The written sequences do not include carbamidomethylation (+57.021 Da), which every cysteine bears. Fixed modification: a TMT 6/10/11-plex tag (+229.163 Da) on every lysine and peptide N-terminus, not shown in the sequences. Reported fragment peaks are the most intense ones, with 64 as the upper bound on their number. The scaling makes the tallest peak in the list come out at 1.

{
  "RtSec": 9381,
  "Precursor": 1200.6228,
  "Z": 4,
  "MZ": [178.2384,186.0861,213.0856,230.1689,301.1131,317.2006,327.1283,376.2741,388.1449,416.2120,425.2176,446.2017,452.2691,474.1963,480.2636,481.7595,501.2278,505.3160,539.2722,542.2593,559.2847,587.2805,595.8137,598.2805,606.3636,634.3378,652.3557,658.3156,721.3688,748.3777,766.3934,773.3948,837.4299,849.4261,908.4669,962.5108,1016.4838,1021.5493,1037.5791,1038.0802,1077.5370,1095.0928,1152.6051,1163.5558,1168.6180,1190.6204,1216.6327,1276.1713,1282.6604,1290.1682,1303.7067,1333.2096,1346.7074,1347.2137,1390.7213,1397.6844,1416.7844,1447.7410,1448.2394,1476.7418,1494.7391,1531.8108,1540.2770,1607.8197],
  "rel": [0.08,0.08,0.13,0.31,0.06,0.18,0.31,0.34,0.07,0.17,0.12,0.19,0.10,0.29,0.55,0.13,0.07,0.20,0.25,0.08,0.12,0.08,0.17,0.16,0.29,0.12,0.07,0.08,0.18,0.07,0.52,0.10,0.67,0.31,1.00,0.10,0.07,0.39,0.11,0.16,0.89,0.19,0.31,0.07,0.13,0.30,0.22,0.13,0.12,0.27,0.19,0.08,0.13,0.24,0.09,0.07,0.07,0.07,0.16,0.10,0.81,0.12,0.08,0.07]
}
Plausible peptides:
* SYPGSQLDILIDQGKDDQFLSDGQLLPDNFIAACTEK (very strong)
Modified residues: only the fixed ones
Calculated mass: 4798.4620 Da
Cleavages seen: 31 of 36
Protein match: S-formylglutathione hydrolase (ESD, A0ABI7ZFB1)
Residues whose order the peaks leave open: P3-G4, Q13-K15, S21-D22, G23-Q24
Matched peaks: 376.27 = y1, 505.32 = y2, 606.36 = y3, 766.39 = y4, 837.43 = y5, 908.47 = y6, 1021.55 = y7, 1168.62 = y8, 1282.66 = y9, 1397.68 = y10, 1494.74 = y11, 1607.82 = y12, 317.20 = b1, 480.26 = b2, 634.34 = b4, 721.37 = b5, 849.43 = b6, 962.51 = b7, 1077.54 = b8, 1190.62 = b9, 1303.71 = b10, 1416.78 = b11, 1531.81 = b12, 1037.58 = b15++, 1095.09 = b16++, 1152.61 = b17++, 1216.63 = b18++, 1290.17 = b19++, 1346.71 = b20++, 1447.74 = b22++, 1540.28 = b24++, 748.38 = y4-H2O, 1476.74 = y11-H2O, 452.27 = a2, 186.09 = internal QG, 213.09 = internal PD, 301.11 = internal DQG, 327.13 = internal PDN, 388.14 = internal SDGQ, 474.20 = internal PDNF, 587.28 = internal PDNFI, 598.28 = internal PGSQLD, 658.32 = internal PDNFIA, 230.17 = cleaved tag, 1038.08 = b15++ M+1, 1347.21 = b20++ M+1, 1448.24 = b22++ M+1

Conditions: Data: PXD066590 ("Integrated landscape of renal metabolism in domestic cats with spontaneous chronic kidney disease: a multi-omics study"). In terms of species, the sample is from Felis catus. Sample conditions: material: kidney cortex. Protease: trypsin. Spectrometer: Orbitrap Fusion Lumos.